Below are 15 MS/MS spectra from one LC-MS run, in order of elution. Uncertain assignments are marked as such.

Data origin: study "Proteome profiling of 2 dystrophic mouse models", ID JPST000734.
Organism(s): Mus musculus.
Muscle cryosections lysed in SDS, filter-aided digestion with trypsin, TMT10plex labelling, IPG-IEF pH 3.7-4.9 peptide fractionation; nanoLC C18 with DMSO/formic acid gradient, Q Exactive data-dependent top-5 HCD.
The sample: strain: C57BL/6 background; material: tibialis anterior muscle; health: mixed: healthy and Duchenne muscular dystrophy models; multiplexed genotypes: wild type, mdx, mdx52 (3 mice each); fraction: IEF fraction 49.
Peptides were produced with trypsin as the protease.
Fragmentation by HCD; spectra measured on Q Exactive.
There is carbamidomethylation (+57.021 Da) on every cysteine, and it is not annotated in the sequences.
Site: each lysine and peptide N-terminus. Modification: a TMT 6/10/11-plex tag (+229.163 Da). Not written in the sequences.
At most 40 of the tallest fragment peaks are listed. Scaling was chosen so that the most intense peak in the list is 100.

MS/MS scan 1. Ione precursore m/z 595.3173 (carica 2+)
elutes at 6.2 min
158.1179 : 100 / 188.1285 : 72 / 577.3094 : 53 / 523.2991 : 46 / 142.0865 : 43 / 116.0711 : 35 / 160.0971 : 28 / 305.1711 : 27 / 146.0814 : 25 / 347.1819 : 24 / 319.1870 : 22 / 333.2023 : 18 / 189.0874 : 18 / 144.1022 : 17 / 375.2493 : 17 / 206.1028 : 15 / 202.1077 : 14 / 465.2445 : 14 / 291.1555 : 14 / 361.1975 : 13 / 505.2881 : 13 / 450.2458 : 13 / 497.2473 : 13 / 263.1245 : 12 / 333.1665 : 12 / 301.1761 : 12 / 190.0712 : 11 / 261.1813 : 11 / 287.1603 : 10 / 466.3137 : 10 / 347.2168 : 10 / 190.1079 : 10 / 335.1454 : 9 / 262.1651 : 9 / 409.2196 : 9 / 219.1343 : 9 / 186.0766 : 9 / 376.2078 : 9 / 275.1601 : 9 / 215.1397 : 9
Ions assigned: -
Best hit: none found

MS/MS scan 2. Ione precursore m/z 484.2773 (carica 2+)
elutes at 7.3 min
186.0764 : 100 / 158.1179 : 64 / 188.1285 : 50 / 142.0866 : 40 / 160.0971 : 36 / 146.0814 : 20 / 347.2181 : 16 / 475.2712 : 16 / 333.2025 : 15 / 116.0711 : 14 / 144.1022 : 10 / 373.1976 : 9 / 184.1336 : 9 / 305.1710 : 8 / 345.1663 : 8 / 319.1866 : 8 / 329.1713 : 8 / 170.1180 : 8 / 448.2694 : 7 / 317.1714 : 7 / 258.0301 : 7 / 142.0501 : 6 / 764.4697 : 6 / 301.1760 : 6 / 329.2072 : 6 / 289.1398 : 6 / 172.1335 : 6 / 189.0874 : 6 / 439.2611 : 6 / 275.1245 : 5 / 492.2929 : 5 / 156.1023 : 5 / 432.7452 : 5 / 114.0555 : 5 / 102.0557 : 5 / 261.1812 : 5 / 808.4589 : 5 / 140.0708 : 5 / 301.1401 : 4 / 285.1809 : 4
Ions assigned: -
Best hit: no confident match

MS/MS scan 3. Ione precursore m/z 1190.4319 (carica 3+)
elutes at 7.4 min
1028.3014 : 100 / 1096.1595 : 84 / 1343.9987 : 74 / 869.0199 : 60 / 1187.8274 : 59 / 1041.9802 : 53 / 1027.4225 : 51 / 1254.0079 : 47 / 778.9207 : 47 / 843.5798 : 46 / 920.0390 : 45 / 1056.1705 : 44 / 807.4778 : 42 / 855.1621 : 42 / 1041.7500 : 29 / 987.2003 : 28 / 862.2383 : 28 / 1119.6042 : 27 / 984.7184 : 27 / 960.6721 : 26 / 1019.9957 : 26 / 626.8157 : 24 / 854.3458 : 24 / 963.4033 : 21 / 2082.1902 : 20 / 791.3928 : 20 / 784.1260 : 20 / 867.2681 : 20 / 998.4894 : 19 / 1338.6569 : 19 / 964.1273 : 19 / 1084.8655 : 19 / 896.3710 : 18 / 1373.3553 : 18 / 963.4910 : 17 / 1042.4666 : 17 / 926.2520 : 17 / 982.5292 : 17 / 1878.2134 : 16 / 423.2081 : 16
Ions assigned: -
Best hit: no confident match

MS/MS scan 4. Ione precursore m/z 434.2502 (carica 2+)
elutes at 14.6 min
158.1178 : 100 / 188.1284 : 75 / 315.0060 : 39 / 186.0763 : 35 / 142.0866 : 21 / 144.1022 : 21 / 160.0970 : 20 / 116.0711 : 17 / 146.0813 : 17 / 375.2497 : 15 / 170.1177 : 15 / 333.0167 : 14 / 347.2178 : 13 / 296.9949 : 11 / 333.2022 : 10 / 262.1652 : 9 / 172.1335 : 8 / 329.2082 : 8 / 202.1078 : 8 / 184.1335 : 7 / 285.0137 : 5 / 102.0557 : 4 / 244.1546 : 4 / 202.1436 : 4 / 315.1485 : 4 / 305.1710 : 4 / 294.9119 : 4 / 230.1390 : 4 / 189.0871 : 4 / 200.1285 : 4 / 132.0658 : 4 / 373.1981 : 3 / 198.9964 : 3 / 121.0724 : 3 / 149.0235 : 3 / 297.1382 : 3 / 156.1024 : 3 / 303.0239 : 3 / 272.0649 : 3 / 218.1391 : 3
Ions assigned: -
Best hit: no confident match

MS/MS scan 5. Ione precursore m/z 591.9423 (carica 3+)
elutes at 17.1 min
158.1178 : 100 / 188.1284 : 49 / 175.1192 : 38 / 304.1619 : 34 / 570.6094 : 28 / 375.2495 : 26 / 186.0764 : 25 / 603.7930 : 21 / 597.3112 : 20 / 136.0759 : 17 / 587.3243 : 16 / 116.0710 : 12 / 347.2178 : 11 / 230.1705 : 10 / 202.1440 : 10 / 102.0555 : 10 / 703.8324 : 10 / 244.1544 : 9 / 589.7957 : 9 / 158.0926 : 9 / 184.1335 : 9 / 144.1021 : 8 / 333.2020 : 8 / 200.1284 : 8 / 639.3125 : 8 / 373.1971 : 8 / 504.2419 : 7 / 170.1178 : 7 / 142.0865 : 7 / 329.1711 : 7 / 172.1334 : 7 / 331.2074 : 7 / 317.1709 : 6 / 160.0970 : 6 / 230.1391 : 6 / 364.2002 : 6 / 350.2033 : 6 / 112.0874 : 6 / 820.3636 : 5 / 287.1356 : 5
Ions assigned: y1 175.1192, y2 304.1619, p-CH4SO^3+ 570.6094, immonium Y 136.0759, whole tag 230.1705, immonium E 102.0555, y1-NH3 158.0926, y4 504.2419, immonium R-NH3 112.0874, y7 820.3636, y2-NH3 287.1356
Best hit: M[+15.9949]REEYGMQAEER [fairly high, 85%]; or MREEYGM[+15.9949]QAEER [very low, 5%]
Localization is not certain.
Modifications: oxidation on M1
Mass error: +1.5 ppm
Backbone bonds with an ion: 4 of 11
Protein match: Synemin (Synm, Q70IV5)

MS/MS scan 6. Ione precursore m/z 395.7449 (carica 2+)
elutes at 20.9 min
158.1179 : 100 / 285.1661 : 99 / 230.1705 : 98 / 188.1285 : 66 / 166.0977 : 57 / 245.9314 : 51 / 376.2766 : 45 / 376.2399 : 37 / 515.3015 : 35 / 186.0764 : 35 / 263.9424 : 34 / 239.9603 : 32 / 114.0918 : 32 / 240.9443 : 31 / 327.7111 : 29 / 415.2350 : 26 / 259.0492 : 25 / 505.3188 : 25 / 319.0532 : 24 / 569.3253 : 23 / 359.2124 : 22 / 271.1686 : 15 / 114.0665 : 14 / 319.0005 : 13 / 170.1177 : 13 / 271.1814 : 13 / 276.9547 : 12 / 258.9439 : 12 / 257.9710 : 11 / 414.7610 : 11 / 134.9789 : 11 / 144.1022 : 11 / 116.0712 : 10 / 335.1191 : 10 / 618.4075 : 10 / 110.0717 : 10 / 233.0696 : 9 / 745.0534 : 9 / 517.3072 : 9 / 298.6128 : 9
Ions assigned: -
Best hit: no peptide assigned

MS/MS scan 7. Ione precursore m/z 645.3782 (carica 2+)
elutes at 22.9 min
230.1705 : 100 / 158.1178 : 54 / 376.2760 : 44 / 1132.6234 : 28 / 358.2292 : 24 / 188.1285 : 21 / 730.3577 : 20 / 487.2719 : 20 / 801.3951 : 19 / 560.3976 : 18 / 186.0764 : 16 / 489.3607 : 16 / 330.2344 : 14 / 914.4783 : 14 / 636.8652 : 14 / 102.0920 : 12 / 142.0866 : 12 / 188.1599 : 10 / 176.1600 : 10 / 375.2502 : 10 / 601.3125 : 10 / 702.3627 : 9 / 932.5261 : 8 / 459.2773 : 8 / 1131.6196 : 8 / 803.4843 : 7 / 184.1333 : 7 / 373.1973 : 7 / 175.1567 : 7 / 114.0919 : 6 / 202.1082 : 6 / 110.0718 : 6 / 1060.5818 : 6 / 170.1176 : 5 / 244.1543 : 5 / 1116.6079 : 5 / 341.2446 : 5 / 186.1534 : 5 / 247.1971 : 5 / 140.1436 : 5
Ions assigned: whole tag 230.1705, y1 376.2760, b1 358.2292, b4 730.3577, b2 487.2719, b5 801.3951, y3 560.3976, y2 489.3607, a1 330.2344, b6 914.4783, p-NH3^2+ 636.8652, b3 601.3125, a4 702.3627, y6 932.5261, a2 459.2773, y5 803.4843
Best hit: QENEALK [high, 99%]
Modifications: only the fixed ones
Mass error: +2.0 ppm
Backbone bonds with an ion: 6 of 6
Protein match: TNFAIP3-interacting protein 1 (Tnip1, Q9WUU8)

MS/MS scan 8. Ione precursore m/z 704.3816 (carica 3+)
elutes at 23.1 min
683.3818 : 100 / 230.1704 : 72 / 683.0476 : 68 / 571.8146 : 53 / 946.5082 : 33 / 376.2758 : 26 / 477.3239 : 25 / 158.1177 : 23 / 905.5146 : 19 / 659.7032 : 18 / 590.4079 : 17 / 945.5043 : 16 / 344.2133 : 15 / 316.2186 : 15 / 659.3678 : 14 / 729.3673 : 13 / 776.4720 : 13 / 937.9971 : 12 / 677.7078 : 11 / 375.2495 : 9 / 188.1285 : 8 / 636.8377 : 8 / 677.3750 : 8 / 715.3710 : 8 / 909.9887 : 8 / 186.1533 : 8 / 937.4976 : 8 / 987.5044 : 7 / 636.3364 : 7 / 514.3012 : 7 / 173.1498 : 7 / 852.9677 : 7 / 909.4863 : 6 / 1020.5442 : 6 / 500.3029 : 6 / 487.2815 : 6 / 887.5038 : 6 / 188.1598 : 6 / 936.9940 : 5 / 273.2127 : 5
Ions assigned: p-CH4SO^3+ M+1 683.3818, whole tag 230.1704, p-CH4SO^3+ 683.0476, y1 376.2758, y2 477.3239, y6 905.5146, y3 590.4079, b1 344.2133, a1 316.2186, y5 776.4720, y7 1020.5442, y6-H2O 887.5038
Best hit: NM[+15.9949]NKEDEGEITK [high, 99%]
Modifications: oxidation on M2
Mass error: +2.1 ppm
Backbone bonds with an ion: 7 of 11
Protein match: Tenascin (Tnc, Q80YX1)

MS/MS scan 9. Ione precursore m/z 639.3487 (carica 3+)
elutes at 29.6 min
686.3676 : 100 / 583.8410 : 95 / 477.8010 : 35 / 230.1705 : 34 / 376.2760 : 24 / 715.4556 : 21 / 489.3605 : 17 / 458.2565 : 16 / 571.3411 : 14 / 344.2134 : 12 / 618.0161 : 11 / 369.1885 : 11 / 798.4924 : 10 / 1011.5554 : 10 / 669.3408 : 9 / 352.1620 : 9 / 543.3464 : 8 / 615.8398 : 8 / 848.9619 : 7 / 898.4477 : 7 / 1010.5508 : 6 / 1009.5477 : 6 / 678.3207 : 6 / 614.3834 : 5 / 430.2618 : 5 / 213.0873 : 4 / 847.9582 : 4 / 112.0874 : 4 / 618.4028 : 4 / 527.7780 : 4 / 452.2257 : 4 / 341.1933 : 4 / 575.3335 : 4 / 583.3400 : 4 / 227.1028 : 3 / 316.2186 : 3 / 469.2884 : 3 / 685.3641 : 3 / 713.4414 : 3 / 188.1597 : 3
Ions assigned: b4 686.3676, y8-CH4SO^2+ 583.8410, whole tag 230.1705, y1 376.2760, y4 715.4556, y2 489.3605, b2 458.2565, b3 571.3411, b1 344.2134, p-CH4SO^3+ 618.0161, int(PDR) 369.1885, y5-CH4SO 798.4924, b4-NH3 669.3408, a3 543.3464, y8^2+ 615.8398, b6 898.4477, a2 430.2618, int(DP) 213.0873, immonium R-NH3 112.0874, y3 618.4028, b7^2+ 527.7780, int(PE) 227.1028, a1 316.2186
Best hit: NNLDPDRM[+15.9949]PEIK [high, 99%]
Modifications: oxidation on M8
Mass error: +0.2 ppm
Backbone bonds with an ion: 10 of 11
Protein match: Ecto-ADP-ribosyltransferase 3 (Art3, Q8R2G4)

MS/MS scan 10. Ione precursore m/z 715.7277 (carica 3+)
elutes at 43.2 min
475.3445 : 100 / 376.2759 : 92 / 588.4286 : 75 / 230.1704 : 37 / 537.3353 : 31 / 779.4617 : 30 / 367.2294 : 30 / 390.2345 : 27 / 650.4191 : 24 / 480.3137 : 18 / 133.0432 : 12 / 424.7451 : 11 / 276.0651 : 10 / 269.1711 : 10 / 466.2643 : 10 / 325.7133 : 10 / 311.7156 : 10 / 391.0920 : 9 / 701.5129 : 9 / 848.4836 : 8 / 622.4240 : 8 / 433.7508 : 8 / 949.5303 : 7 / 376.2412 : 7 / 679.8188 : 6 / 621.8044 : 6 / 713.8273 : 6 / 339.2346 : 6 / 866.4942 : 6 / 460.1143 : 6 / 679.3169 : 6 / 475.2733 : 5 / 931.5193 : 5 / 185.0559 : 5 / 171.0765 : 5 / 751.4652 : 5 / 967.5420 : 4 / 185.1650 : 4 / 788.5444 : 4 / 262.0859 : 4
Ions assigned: y2 475.3445, y1 376.2759, y3 588.4286, whole tag 230.1704, b3 537.3353, b5 779.4617, b1 367.2294, b5^2+ 390.2345, b4 650.4191, b2 480.3137, immonium C(cam) 133.0432, b6-H2O^2+ 424.7451, int(CD) 276.0651, b3^2+ 269.1711, b4^2+ 325.7133, int(CDD) 391.0920, y4 701.5129, b6-H2O 848.4836, a4 622.4240, b6^2+ 433.7508, b7-H2O 949.5303, b10^2+ M+1 679.8188, b9^2+ 621.8044, b11-H2O^2+ 713.8273, a1 339.2346, b6 866.4942, b10^2+ 679.3169, b7-H2O^2+ 475.2733, a5 751.4652, b7 967.5420, y5 788.5444, int(TC) 262.0859
Best hit: HLGLESTCDDSIIVK [high, 99%]
Modifications: only the fixed ones
Mass error: +2.8 ppm
Backbone bonds with an ion: 13 of 14
Protein match: Hexokinase-2 (Hk2, O08528)

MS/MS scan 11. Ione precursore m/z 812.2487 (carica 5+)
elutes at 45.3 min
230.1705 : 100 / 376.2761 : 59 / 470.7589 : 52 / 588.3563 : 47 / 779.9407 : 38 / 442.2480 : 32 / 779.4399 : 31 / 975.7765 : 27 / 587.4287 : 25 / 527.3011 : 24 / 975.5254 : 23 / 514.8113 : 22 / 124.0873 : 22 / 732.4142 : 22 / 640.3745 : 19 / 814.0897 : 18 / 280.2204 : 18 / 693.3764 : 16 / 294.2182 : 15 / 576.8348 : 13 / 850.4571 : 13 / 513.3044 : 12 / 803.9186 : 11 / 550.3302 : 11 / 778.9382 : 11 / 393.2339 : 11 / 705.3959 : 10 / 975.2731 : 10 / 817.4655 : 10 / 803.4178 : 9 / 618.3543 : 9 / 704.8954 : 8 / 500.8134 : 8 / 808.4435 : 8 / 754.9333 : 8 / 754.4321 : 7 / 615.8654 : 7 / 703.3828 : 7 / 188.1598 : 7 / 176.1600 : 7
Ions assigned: -
Best hit: unknown

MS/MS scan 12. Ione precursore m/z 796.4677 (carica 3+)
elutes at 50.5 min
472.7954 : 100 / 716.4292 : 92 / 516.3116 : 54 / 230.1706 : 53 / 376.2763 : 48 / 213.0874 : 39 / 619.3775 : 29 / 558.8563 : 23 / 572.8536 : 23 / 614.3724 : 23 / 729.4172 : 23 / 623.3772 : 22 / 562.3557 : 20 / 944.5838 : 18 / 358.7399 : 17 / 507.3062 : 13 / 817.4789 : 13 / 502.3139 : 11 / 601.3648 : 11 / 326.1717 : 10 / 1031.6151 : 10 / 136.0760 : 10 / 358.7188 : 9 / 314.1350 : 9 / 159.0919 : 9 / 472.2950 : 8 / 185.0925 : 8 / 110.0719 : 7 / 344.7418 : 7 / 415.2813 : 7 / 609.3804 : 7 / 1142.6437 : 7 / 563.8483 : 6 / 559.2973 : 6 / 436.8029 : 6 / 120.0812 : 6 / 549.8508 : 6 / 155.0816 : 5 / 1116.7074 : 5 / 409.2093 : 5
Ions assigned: b4^2+ 472.7954, y4 716.4292, b5^2+ 516.3116, whole tag 230.1706, y1 376.2763, int(PD) 213.0874, y3 619.3775, b6^2+ 572.8536, b7-H2O^2+ 614.3724, b9^2+ 729.4172, b7^2+ 623.3772, y2 562.3557, b4 944.5838, b2^2+ 358.7399, b5-H2O^2+ 507.3062, y5 817.4789, y3-H2O 601.3648, int(PDI) 326.1717, b5 1031.6151, y4^2+ 358.7188, int(TPD) 314.1350, immonium W 159.0919, int(PD-CO) 185.0925, b3^2+ 415.2813, y8 1142.6437, b6-H2O^2+ 563.8483, int(PG) 155.0816
Best hit: KELDSITPDITPGWK [high, 99%]
Modifications: only the fixed ones
Mass error: +4.0 ppm
Backbone bonds with an ion: 12 of 14
Protein match: MICOS complex subunit Mic60 (Immt, Q8CAQ8)

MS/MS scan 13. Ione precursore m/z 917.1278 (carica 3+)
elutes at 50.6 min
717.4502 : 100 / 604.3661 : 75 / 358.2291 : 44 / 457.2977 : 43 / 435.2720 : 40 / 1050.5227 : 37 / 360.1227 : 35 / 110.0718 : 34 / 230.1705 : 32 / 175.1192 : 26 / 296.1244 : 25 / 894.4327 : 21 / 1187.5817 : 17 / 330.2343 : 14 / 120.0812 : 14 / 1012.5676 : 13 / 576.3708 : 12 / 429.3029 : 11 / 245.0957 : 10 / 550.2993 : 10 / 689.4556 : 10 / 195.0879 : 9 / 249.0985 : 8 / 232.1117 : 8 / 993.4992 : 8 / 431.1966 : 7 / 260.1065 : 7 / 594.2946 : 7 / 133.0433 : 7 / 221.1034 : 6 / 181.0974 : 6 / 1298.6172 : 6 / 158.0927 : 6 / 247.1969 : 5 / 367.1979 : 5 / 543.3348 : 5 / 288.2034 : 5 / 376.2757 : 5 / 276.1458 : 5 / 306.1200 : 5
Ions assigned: b4 717.4502, b3 604.3661, b1 358.2291, b2 457.2977, y3 435.2720, y9 1050.5227, int(PM[+15.9949]D) 360.1227, immonium H 110.0718, whole tag 230.1705, y1 175.1192, y7 894.4327, y10 1187.5817, a1 330.2343, immonium F 120.0812, b7-CH4SO 1012.5676, a3 576.3708, a2 429.3029, int(PM[+15.9949]) 245.0957, y4 550.2993, a4 689.4556, int(HG) 195.0879, int(VC-CO) 232.1117, y8 993.4992, int(VC) 260.1065, y10^2+ 594.2946, immonium C(cam) 133.0433, y11-NH3 1298.6172, y1-NH3 158.0927, y2 288.2034
Best hit: QVFLPM[+15.9949]DVCVQHGVSQEDFLR [high, 99%]
Modifications: oxidation on M6
Mass error: +1.8 ppm
Backbone bonds with an ion: 12 of 20
Protein match: NADH dehydrogenase (ubiquinone) complex I, assembly factor 6 (Ndufaf6, A2AIL4)

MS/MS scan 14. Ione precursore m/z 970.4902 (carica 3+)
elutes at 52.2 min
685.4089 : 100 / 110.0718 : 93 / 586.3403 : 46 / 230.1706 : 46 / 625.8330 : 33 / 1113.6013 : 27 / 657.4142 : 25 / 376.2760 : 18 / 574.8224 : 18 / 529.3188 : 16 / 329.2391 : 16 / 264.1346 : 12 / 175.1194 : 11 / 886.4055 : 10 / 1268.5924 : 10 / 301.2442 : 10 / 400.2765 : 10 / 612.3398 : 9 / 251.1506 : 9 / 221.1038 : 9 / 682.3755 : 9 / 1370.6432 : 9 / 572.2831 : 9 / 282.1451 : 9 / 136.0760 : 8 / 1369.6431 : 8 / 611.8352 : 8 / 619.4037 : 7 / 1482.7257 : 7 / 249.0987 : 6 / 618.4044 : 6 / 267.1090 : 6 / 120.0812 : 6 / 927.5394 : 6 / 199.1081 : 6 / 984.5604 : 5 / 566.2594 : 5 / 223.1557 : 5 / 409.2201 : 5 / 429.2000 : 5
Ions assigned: b5 685.4089, immonium H 110.0718, b4 586.3403, whole tag 230.1706, b10^2+ 625.8330, b9 1113.6013, a5 657.4142, b3 529.3188, b1 329.2391, y1 175.1194, y7 886.4055, y11-CH4SO 1268.5924, a1 301.2442, b2 400.2765, int(HL) 251.1506, b11^2+ 682.3755, y12-CH4SO M+1 1370.6432, y4 572.2831, immonium Y 136.0760, y12-CH4SO 1369.6431, y13-CH4SO 1482.7257, int(EH-H2O) 249.0987, int(EH) 267.1090, immonium F 120.0812, int(PT) 199.1081, b8 984.5604, int(PTTEH) 566.2594, int(HL-CO) 223.1557, y3 409.2201, int(PTTE) 429.2000
Best hit: VAEGVPTTEHLLTGLM[+15.9949]EGQEYSFR [high, 99%]
Modifications: oxidation on M16
Mass error: +0.3 ppm
Backbone bonds with an ion: 13 of 23
Protein match: Titin (Ttn, A2ASS6)

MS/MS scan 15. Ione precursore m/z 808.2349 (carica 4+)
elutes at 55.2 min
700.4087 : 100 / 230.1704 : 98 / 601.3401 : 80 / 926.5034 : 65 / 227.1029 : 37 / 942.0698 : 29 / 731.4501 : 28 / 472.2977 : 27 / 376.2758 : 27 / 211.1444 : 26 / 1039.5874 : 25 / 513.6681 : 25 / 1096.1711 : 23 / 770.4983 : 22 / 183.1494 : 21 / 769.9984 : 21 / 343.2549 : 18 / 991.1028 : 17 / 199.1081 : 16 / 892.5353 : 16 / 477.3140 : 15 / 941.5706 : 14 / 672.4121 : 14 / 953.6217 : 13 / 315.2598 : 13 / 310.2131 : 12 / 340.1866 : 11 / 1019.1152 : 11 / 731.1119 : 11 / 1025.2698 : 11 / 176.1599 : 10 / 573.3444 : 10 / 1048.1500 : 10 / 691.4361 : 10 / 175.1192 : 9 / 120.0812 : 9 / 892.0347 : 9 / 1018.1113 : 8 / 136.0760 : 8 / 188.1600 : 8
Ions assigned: b4 700.4087, whole tag 230.1704, b3 601.3401, b6 926.5034, int(PE) 227.1029, y10^2+ M+1 942.0698, b2 472.2977, y1 376.2758, int(LP) 211.1444, b7 1039.5874, y7^3+ 513.6681, y13^2+ 1096.1711, y7^2+ M+1 770.4983, int(LP-CO) 183.1494, y7^2+ 769.9984, b1 343.2549, y11^2+ 991.1028, int(PE-CO) 199.1081, y9^2+ M+1 892.5353, y4^2+ 477.3140, y10^2+ 941.5706, a4 672.4121, y4 953.6217, a1 315.2598, int(PLV) 310.2131, int(PEL) 340.1866, y13^3+ 731.1119, a3 573.3444, y9^2+ 892.0347, immonium Y 136.0760
Best hit: IEEVPELPLVVEDKVEGYKK [high, 99%]
Modifications: only the fixed ones
Mass error: +2.2 ppm
Backbone bonds with an ion: 12 of 19
Protein match: Large ribosomal subunit protein uL4 (Rpl4, Q9D8E6)